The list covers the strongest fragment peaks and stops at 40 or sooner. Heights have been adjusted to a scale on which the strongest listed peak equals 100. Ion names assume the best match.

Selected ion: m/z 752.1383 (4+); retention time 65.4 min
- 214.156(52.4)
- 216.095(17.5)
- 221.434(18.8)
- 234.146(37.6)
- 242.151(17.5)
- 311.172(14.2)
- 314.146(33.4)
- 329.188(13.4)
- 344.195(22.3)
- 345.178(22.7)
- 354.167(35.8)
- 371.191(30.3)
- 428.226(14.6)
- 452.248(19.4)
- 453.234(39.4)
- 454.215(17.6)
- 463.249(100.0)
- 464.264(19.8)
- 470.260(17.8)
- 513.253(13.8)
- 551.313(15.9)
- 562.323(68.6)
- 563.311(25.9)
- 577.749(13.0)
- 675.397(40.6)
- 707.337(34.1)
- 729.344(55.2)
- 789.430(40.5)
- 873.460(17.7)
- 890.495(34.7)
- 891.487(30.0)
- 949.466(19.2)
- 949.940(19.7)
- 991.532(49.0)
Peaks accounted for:
y2 +SK: 234.146
y4 +TQ: 463.249
y5 +V: 562.323
y6 +L: 675.397
y8 +TN: 890.495
y9 +T: 991.532
b2 +QI: 242.151
b3 +E: 371.191
b4 +V: 470.260
y3-H2O: 344.195
y3-NH3: 345.178
y8-NH3: 873.460
b3-NH3: 354.167
b4-H2O: 452.248
b4-NH3: 453.234
b5-H2O: 551.313
b18-H2O++: 949.466
b18-NH3++: 949.940
a2: 214.156
internal-TN: 216.095
What it could be:
1) QIEVVDKDNKSETAEAASVTTNLVTQSK (0.90)
Modifications: none | Calculated monoisotopic mass: 3004.5201 Da | Mass error: +1.3 ppm | Backbone bonds with an ion: 9 of 27 | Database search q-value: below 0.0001 | Precursor neutral mass: 3004.524 Da

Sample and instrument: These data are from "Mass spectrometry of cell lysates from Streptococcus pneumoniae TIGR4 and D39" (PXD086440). The study's record names Streptococcus pneumoniae TIGR4 and Streptococcus pneumoniae D39. Sample conditions: strain: TIGR4; genotype: wild type; material: cell lysate; extract: size-exclusion fractions 4-5, >10 kDa, SDS-PAGE band. Digestion enzyme: trypsin. These spectra were measured on Q Exactive HF.